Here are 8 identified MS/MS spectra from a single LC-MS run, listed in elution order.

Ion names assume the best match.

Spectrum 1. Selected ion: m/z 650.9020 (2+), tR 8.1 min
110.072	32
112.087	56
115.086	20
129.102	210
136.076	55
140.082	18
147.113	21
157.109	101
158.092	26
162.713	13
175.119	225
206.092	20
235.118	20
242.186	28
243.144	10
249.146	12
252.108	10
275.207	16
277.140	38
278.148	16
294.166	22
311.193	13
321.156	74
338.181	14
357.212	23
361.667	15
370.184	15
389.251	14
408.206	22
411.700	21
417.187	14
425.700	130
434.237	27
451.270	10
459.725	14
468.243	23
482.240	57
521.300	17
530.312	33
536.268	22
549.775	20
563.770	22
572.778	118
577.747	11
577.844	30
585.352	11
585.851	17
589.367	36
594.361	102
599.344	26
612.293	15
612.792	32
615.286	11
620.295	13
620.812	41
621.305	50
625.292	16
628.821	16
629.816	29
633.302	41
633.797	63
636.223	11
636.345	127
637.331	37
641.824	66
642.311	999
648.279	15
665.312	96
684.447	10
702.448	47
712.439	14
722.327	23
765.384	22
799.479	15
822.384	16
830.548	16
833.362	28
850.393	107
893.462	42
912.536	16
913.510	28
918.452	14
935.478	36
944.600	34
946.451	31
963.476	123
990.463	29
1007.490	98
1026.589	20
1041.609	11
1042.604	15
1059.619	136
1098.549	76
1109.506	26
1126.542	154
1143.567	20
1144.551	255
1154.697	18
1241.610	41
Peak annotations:
y_1-H2O	129.10
y_1	147.11
b_2	242.19
y_2	275.21
b_3	357.21
y_3	389.25
y_9-H2O(2+)	521.30
y_9(2+)	530.31
b_10(2+)	577.84
y_10-H2O(2+)	585.35
y_10-NH3(2+)	585.85
y_5	589.37
y_10(2+)	594.36
b_5	599.34
y_6-H2O	684.45
y_6	702.45
b_6	712.44
b_7	799.48
y_7	830.55
b_8	912.54
y_8	944.60
b_9	1026.59
y_9-H2O	1041.61
y_9-NH3	1042.60
y_9	1059.62
b_10	1154.70
Best hit: IKDNKLSLNKK
Reliability: 0.90
Runners-up: n/a
Molecular formula: C57H105N17O17
Monoisotopic mass: 1299.7874 Da
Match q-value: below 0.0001
Source protein: Carboxyl-terminal protease (Amuc_1631, B2UM07)
Location: 633-643
Order not fixed by the main ion series: none
Further peaks fit a co-eluting peptide: RHNQEGQLYR (2+, m/z 650.83): y_1 175.12, b_2 294.17, y_2 338.18, b_4 536.27, y_5 636.35, b_5 665.31, y_6 765.38, b_7 850.39, b_8 963.48, y_8 1007.49, b_9 1126.54, y_9 1144.55

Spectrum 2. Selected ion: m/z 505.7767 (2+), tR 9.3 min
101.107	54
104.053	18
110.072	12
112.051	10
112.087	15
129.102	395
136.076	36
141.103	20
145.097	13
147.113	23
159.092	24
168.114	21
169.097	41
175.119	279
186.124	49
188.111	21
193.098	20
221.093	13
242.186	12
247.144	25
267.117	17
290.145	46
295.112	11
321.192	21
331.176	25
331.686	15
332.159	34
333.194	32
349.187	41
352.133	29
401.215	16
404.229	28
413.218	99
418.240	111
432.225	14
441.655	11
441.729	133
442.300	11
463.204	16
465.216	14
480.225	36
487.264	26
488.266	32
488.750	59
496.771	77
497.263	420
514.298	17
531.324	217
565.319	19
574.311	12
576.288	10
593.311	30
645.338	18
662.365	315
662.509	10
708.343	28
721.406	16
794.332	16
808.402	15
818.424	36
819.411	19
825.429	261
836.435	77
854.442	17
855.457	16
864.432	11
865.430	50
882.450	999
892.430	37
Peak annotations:
a_1	101.11
M immonium	104.05
R-NH3 immonium	112.09
Y immonium	136.08
b_2-H2O	168.11
b_2-NH3	169.10
y_1	175.12
b_2	186.12
internal GY-CO	193.10
internal GY	221.09
internal LK	242.19
internal YM-CO	267.12
y_2	290.15
internal YM	295.11
a_3	321.19
b_3-H2O	331.18
y_5(2+)	331.69
b_3-NH3	332.16
b_3	349.19
internal GYM	352.13
y_3-NH3	401.22
y_6(2+)	413.22
y_3	418.24
y_7(2+)	441.73
b_4-NH3	463.20
internal GYML	465.22
b_4	480.23
precursor-H2O(2+)	496.77
precursor-NH3(2+)	497.26
y_4-NH3	514.30
y_4	531.32
a_5	565.32
b_5-NH3	576.29
b_5	593.31
y_5-NH3	645.34
y_5	662.37
b_6	721.41
y_6-NH3	808.40
b_7-H2O	818.42
b_7-NH3	819.41
y_6	825.43
b_7	836.44
y_7-H2O	864.43
y_7-NH3	865.43
y_7	882.45
Best hit: KGYMLKDR
Reliability: 0.99
Runners-up: n/a
Molecular formula: C44H75N13O12S
Monoisotopic mass: 1009.5379 Da
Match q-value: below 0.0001
Source protein: Protein GrpE (grpE, B2UL08)
Location: 158-165
Order not fixed by the main ion series: none

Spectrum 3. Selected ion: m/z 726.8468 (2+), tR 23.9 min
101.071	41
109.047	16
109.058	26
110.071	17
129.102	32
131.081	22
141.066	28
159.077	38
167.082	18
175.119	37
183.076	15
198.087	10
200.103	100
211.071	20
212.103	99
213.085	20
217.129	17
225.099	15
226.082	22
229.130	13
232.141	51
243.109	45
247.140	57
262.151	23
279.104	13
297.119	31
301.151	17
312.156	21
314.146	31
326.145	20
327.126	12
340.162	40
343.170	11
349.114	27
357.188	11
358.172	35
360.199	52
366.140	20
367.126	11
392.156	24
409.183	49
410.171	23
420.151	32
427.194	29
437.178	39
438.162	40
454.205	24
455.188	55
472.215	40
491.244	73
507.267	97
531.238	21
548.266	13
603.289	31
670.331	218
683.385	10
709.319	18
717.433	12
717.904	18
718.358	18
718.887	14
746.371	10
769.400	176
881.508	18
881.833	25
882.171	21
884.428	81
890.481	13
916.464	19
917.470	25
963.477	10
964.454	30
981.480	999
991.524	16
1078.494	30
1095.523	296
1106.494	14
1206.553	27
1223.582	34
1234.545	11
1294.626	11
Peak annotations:
Q immonium	101.07
a_2	131.08
b_2-H2O	141.07
b_2	159.08
y_1	175.12
internal AQ	200.10
b_3-H2O	212.10
internal PD	213.09
y_2	232.14
internal QN	243.11
internal TAQ	301.15
internal PDV	312.16
internal AQN	314.15
b_4-H2O	340.16
y_3-NH3	343.17
b_4	358.17
y_3	360.20
b_5-H2O	454.21
b_5-NH3	455.19
b_5	472.22
y_8(2+)	491.24
y_4	507.27
y_9(2+)	548.27
y_10-H2O(2+)	603.29
y_5	670.33
y_6	769.40
y_7	884.43
y_8-H2O	963.48
y_8-NH3	964.45
y_8	981.48
y_9-NH3	1078.49
y_9	1095.52
y_10-NH3	1206.55
y_10	1223.58
y_11	1294.63
Best hit: GTAQNPDVYFQGR
Reliability: 0.99
Runners-up: n/a
Molecular formula: C63H93N19O21
Monoisotopic mass: 1451.6793 Da
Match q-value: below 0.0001
Source protein: Pyruvate flavodoxin/ferredoxin oxidoreductase domain protein (Amuc_0799, B2UQ98)
Location: 221-233
Order not fixed by the main ion series: G1-T2

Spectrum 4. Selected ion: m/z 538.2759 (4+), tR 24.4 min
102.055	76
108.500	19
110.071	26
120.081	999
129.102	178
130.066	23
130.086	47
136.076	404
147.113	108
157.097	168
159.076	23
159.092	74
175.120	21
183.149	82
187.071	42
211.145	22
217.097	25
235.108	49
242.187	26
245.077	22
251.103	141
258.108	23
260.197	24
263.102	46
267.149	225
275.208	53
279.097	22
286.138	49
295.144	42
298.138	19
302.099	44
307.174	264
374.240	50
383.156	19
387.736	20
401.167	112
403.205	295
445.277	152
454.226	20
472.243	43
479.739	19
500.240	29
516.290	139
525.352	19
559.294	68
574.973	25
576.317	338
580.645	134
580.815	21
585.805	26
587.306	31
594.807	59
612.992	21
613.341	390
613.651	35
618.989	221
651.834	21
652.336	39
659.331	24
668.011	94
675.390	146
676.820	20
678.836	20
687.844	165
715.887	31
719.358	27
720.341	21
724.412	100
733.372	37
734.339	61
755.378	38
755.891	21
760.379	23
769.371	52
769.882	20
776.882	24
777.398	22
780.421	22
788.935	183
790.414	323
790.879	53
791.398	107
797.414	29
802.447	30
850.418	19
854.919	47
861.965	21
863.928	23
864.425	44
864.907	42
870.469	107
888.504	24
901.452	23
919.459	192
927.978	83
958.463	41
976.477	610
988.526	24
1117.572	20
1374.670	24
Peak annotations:
E immonium	102.06
Y immonium	136.08
W immonium	159.09
y_1	175.12
internal AEG	258.11
y_6(2+)	307.17
y_4	403.21
y_5	516.29
b_9(2+)	559.29
b_10-H2O(2+)	585.81
b_10(2+)	594.81
y_6	613.34
b_11(2+)	659.33
b_12-H2O(2+)	678.84
b_12(2+)	687.84
b_13-H2O(2+)	760.38
b_13(2+)	769.37
b_7	802.45
b_8	988.53
b_9	1117.57
b_12	1374.67
Best hit: YRKPASVWEAEGYPIGNGR
Reliability: 0.99
Runners-up: n/a
Molecular formula: C97H144N28O28
Monoisotopic mass: 2149.0705 Da
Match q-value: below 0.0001
Source protein: Glycosyl hydrolase (Amuc_1120, B2UR61)
Location: 56-74
Order not fixed by the main ion series: Y1-V7, G16-G18

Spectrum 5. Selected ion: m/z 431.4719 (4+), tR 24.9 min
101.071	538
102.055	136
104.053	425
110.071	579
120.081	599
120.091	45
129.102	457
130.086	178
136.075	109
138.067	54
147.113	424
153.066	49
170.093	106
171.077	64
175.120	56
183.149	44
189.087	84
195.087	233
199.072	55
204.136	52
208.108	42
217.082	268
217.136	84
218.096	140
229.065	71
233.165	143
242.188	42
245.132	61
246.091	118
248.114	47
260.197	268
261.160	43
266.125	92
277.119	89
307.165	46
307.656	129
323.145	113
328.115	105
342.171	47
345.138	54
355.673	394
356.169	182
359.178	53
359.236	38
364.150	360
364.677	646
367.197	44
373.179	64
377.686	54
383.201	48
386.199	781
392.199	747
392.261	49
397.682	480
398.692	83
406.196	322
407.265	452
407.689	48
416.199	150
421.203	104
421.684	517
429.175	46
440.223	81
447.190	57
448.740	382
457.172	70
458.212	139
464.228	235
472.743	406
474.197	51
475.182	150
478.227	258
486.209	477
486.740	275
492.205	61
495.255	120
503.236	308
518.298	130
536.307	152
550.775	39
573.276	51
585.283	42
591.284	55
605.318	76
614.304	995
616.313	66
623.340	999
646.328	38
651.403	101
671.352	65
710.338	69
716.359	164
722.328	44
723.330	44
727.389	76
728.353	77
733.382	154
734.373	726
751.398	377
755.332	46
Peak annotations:
Q immonium	101.07
E immonium	102.06
M immonium	104.05
H immonium	110.07
F immonium	120.08
y_1-H2O	129.10
y_1-NH3	130.09
Y immonium	136.08
y_1	147.11
internal SE-CO	189.09
b_2	195.09
internal SE-H2O	199.07
y_3(2+)	204.14
internal SE	217.08
internal ML-CO	217.14
internal NM-CO	218.10
internal FI-CO	233.17
y_2-H2O	242.19
internal ML	245.13
internal NM	246.09
b_3-H2O	248.11
y_2	260.20
internal FI	261.16
b_3	266.13
internal EF	277.12
b_6(2+)	307.66
b_4	323.15
internal QSE	345.14
b_7-H2O(2+)	355.67
internal SEF	364.15
b_7(2+)	364.68
y_6-H2O(2+)	367.20
y_3	407.27
b_8-NH3(2+)	421.68
a_5	458.21
b_9-NH3(2+)	478.23
b_5	486.21
b_9(2+)	486.74
internal QSEF	492.21
y_4-H2O	518.30
y_4	536.31
b_11-H2O(2+)	585.28
b_6	614.30
y_5	623.34
b_7-H2O	710.34
b_13-H2O(2+)	723.33
b_7	728.35
y_6-H2O	733.38
y_6-NH3	734.37
y_6	751.40
Best hit: HGAGYKNMLQSEFIK
Reliability: 0.99
Runners-up: n/a
Molecular formula: C77H119N21O22S
Monoisotopic mass: 1721.8559 Da
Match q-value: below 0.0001
Source protein: Transcriptional regulator, DeoR family (Amuc_0468, B2UNT6)
Location: 176-190
Order not fixed by the main ion series: H1-G2, M8-L9

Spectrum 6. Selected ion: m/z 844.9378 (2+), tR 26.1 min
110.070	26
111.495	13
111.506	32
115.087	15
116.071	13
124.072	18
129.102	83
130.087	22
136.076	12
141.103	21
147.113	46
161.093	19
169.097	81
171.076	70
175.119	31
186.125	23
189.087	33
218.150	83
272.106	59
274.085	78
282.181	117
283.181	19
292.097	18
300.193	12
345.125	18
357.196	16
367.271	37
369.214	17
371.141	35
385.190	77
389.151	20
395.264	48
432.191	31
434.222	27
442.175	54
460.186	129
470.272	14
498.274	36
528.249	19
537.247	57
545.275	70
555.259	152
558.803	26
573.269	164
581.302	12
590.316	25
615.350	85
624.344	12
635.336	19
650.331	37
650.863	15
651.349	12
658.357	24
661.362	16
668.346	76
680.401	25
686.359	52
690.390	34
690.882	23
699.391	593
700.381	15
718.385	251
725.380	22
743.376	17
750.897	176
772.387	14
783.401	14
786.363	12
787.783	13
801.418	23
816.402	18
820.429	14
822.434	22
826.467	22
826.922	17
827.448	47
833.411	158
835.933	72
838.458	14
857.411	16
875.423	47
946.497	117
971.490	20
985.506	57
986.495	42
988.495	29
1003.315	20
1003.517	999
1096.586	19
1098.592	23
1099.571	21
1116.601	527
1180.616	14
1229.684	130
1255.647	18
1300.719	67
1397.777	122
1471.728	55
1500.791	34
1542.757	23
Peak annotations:
y_1-H2O	129.10
y_1-NH3	130.09
internal PA-CO	141.10
y_1	147.11
a_2	161.09
internal PA	169.10
b_2-H2O	171.08
b_2	189.09
y_2	218.15
internal CPA	272.11
b_3-H2O	274.09
internal PAL	282.18
b_3	292.10
b_4-H2O	371.14
internal CPAL	385.19
b_4	389.15
internal PALI	395.26
a_5	432.19
y_4	434.22
b_5-H2O	442.18
b_5	460.19
a_6	545.28
b_6-H2O	555.26
y_11(2+)	558.80
b_6	573.27
y_12(2+)	615.35
y_13(2+)	650.86
a_7	658.36
y_6	661.36
b_7-H2O	668.35
b_7	686.36
y_14-H2O(2+)	690.39
y_14-NH3(2+)	690.88
y_14(2+)	699.39
y_7-H2O	700.38
y_7	718.39
b_8	743.38
y_15(2+)	750.90
y_16(2+)	801.42
y_8	833.41
precursor-H2O(2+)	835.93
y_9	946.50
b_10	971.49
y_10-H2O	985.51
y_10-NH3	986.50
y_10	1003.52
y_11-H2O	1098.59
y_11-NH3	1099.57
y_11	1116.60
y_12	1229.68
b_13	1255.65
y_13	1300.72
y_14	1397.78
b_15	1471.73
y_15	1500.79
b_16	1542.76
Best hit: STCPALIGLDGARSEAK
Reliability: 0.99
Runners-up: n/a
Molecular formula: C70H121N21O25S
Monoisotopic mass: 1687.8563 Da
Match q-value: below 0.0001
Source protein: Polyprenyl synthetase (Amuc_1264, B2URK4)
Location: 248-264
Order not fixed by the main ion series: A12-R13, S14-E15

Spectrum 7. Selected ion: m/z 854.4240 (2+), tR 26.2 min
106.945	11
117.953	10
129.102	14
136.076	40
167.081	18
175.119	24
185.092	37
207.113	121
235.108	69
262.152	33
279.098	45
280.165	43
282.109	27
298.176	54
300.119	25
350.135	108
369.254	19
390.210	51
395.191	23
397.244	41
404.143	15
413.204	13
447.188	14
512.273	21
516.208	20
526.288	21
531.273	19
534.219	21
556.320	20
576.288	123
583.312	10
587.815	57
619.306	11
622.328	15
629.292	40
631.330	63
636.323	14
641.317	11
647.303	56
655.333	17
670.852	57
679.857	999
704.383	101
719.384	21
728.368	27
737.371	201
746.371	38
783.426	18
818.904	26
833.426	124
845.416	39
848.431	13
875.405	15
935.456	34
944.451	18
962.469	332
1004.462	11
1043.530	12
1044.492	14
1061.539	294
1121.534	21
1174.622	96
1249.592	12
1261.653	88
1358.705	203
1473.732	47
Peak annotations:
Y immonium	136.08
internal PS-H2O	167.08
y_1	175.12
internal PS	185.09
a_2	207.11
b_2	235.11
y_2	262.15
internal YD	279.10
internal PSL-H2O	280.17
internal DPS-H2O	282.11
internal PSL	298.18
internal DPS	300.12
b_3	350.14
y_3	390.21
internal PSLV	397.24
internal DPSL	413.20
b_4	447.19
b_5-H2O	516.21
internal PSLVE	526.29
y_8(2+)	531.27
b_5	534.22
y_4	576.29
y_9(2+)	587.82
a_6	619.31
y_10-H2O(2+)	622.33
b_6-H2O	629.29
y_10(2+)	631.33
b_6	647.30
internal PSLVEE	655.33
y_11-H2O(2+)	670.85
y_11(2+)	679.86
y_5	704.38
b_7-H2O	728.37
y_12(2+)	737.37
b_7	746.37
y_13(2+)	818.90
y_6	833.43
precursor-H2O(2+)	845.42
y_7-H2O	944.45
y_7	962.47
b_9	1004.46
y_8-H2O	1043.53
y_8	1061.54
y_9	1174.62
y_10	1261.65
y_11	1358.71
y_12	1473.73
Best hit: AYDPSLVEEKWQSR
Reliability: 0.99
Runners-up: n/a
Molecular formula: C76H114N20O25
Monoisotopic mass: 1706.8264 Da
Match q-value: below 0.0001
Source protein: Valine--tRNA ligase (valS, B2UMS7)
Location: 7-20
Order not fixed by the main ion series: none

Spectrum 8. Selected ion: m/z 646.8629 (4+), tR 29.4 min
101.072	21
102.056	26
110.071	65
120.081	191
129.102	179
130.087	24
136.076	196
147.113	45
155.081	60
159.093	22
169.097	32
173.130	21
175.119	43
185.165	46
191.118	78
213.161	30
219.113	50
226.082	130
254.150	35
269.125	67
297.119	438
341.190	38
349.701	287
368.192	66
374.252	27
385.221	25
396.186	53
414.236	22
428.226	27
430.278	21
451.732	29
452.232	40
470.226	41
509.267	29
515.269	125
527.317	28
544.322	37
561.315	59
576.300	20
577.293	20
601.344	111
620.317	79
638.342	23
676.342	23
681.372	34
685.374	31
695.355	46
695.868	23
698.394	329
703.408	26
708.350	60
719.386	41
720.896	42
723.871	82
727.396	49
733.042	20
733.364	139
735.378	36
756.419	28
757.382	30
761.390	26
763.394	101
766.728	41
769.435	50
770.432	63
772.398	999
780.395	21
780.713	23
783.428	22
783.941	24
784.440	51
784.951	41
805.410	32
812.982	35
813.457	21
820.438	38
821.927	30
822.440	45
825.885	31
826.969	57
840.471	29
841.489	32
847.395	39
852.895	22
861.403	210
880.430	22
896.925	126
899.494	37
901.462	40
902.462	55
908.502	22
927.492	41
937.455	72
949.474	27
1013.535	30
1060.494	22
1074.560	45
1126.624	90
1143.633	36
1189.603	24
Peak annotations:
Q immonium	101.07
E immonium	102.06
Y immonium	136.08
y_1	175.12
b_3-H2O	254.15
internal PGN	269.13
y_7-NH3(2+)	341.19
y_7(2+)	349.70
y_8(2+)	385.22
internal KDAV	414.24
y_4	430.28
y_5	544.32
y_6	601.34
y_7-NH3	681.37
b_12(2+)	685.37
y_7	698.39
b_13(2+)	720.90
y_8	769.44
b_14(2+)	770.43
b_15(2+)	826.97
b_8	899.49
b_16(2+)	908.50
b_9	1013.54
b_10	1126.62
Best hit: ASLTIREQNLKDAVLYAPGNGVVR
Reliability: 0.99
Runners-up: n/a
Molecular formula: C113H190N34O35
Monoisotopic mass: 2583.4133 Da
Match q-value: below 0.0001
Source protein: Secretion protein HlyD family protein (Amuc_1382, B2UKT3)
Location: 192-215
Order not fixed by the main ion series: A1-Q8, K11-D12, G21-V23
Further peaks fit a co-eluting peptide: FAAERNQGEGFGDWSIR (3+, m/z 647.30): b_2 219.11, y_4 561.32, y_5 676.34, y_6 733.36, y_7 880.43, y_8 937.46

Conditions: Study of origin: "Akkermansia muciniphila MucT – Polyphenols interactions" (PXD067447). This one is from Akkermansia muciniphila ATCC BAA-835. Sample conditions: strain: MucT (ATCC BAA-835); material: cells; medium: basal medium; treatment: vehicle control; time: 21 h. The peptides come from proteins digested with trypsin. Instrument and fragmentation method: Orbitrap Exploris 480, HCD.